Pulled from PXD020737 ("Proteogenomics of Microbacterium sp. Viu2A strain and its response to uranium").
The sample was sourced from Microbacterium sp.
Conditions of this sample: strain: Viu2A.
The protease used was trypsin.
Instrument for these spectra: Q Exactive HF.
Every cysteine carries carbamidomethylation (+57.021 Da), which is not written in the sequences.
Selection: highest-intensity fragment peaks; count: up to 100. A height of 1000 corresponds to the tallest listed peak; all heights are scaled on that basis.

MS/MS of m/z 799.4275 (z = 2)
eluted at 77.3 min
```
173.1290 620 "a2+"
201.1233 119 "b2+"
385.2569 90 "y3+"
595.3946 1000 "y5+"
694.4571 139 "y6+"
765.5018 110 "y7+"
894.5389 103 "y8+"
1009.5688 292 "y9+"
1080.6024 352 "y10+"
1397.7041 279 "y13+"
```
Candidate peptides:
#1 TVSTEADEAVPLPLR (99%)
Elemental formula: C69H116N18O25
Monoisotopic mass: 1596.8359 Da
Backbone bonds with an ion: 8 of 14
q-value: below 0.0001
Order not fixed by the main ion series: T1-V2, S3-E5, P11-L12, P13-R15